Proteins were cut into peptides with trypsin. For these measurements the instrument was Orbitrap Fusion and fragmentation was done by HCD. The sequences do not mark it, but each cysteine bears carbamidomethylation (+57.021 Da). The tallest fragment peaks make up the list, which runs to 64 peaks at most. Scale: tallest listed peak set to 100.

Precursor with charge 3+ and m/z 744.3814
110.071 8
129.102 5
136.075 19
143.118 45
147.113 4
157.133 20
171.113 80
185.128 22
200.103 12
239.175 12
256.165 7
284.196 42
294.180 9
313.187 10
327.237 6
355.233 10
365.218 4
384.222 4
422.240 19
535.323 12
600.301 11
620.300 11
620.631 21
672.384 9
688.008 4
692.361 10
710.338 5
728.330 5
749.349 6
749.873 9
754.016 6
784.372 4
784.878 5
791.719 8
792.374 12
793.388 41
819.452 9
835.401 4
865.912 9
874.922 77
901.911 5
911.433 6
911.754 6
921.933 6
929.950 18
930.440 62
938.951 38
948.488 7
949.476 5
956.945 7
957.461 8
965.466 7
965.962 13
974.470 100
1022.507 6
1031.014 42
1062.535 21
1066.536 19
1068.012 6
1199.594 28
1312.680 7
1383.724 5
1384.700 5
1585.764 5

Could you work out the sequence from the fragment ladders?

The neutral mass is 2230.122 Da for the 3+ precursor at m/z 744.3814.

y series, read from the C-terminus, beginning at water plus a proton (19.018):
y1 147.113: +128.095 = K
y2 294.180: +147.067 = F
y3 365.218: +71.038 = A
y4 422.240: +57.022 = G
y5 535.323: +113.083 = L/I
y6 672.384: +137.061 = H
y7 819.452: +147.068 = F
y8 948.488: +129.036 = E
y9 1062.535: +114.047 = N
y10 1199.594: +137.059 = H
y11 1312.680: +113.086 = L/I
y12 1383.724: +71.044 = A
y14 1585.764: +202.040 = possibly D + S (order not shown)
From the final y ion to the whole peptide (MH+): 645.37 = a gap that this step does not resolve

From the N-terminus, the b series, with one proton (1.007) as its origin:
b2 171.113: +170.106 = possibly A + V, or G + L/I (order not shown)
b3 284.196: +113.083 = L/I
b4 355.233: +71.037 = A

Between the cleavages of b 355.233 and y 1585.764, by the precursor mass: 291.14 = possibly K + Y, or Q + Y (order not shown)

Reading, N- to C-terminus: [170.106]LA[291.14][202.040]ALHNEFHLGAFK (unresolved stretches are given as masses). Leu and Ile weigh the same, so both are written L.

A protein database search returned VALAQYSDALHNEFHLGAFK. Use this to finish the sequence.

170.106 = VA (calculated 170.106)
291.14 = QY (calculated 291.122)
202.040 = SD (calculated 202.059)
Calculated mass 2230.117 Da; observed 2230.122 Da.

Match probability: 99%
Peak assignments:
imm(H): 110.071
y1-H2O: 129.102
imm(Y): 136.075
a2: 143.118
y1: 147.113
internal-AL-CO: 157.133
b2: 171.113
internal-AL: 185.128
internal-AQ: 200.103
internal-ALA: 256.165
b3: 284.196
y2: 294.180
internal-LAQ: 313.187
a4: 327.237
b4: 355.233
y3: 365.218
internal-ALAQ: 384.222
y4: 422.240
y5: 535.323
y10^2: 600.301
y6: 672.384
y12^2: 692.361
y13^2: 749.873
y14-NH3^2: 784.878
y14^2: 793.388
y7: 819.452
y15-H2O^2: 865.912
y15^2: 874.922
y16-H2O^2: 929.950
y16-NH3^2: 930.440
y16^2: 938.951
y8: 948.488
y17-H2O^2: 965.466
y17-NH3^2: 965.962
y17^2: 974.470
y18-NH3^2: 1022.507
y18^2: 1031.014
y9: 1062.535
y19^2: 1066.536
y10: 1199.594
y11: 1312.680
y12: 1383.724
y14: 1585.764